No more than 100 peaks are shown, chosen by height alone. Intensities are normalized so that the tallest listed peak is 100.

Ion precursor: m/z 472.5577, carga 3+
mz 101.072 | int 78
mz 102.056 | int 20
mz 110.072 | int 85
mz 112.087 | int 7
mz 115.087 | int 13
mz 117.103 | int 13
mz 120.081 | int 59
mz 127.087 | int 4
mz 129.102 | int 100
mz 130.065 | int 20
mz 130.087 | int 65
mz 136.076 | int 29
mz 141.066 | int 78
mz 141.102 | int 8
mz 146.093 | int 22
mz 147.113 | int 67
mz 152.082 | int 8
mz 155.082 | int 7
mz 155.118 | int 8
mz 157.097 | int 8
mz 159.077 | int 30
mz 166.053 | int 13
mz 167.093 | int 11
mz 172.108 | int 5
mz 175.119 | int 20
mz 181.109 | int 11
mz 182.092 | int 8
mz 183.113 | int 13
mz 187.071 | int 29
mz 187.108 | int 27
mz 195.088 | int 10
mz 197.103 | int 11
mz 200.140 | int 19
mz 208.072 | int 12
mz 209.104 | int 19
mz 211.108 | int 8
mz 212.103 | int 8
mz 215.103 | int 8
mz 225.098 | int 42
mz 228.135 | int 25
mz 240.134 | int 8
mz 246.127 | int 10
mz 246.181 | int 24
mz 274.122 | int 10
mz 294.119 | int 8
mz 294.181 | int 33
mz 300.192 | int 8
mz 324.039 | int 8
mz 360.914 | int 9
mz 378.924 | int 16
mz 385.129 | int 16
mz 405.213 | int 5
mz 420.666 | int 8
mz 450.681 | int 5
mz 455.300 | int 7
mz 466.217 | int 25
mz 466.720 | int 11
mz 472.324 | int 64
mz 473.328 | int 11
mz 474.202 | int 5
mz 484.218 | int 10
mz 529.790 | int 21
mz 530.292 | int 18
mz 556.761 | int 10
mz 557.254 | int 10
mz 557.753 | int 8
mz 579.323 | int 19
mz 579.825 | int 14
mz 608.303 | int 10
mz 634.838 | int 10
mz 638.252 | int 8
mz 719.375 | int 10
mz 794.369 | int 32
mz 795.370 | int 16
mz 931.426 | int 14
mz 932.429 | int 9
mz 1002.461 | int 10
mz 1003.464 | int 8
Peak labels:
- y1, 147.113
- y2, 294.181
- y5, 608.303
- y7, 794.369
- y8, 931.426
- y8^2, 466.217
- y9, 1002.461
- b2, 187.071
- y1-H2O, 129.102
- y1-NH3, 130.087
- y3-H2O, 405.213
- y10-H2O^2, 556.761
- y10-NH3^2, 557.254
- a2, 159.077
- imm. Q, 101.072
- imm. E, 102.056
- imm. H, 110.072
- imm. F, 120.081
- y8^2 13C, 466.720
- y10-NH3^2 13C, 557.753
- y7 13C, 795.370
- y8 13C, 932.429
- y9 13C, 1003.464
Putative peptide: ADVQAHGEGQEFK
How sure: 0.99
Modifications: none; Formula: C60H90N18O22; Monoisotopic mass: 1414.6477 Da; Error: +2.5 ppm; Intensity explained: 47%; Bonds covered: 7 of 12; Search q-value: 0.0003; Taxon: Equus caballus; Neutral mass: 1414.651 Da

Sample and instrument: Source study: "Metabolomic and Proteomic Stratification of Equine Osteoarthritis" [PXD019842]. The sample is from Equus caballus. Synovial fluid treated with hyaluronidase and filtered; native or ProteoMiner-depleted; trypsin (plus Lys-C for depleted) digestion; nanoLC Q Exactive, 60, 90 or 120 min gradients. Recorded for this sample: material: synovial fluid; extract: ProteoMiner depleted. enzyme=trypsin. The data come from Q Exactive.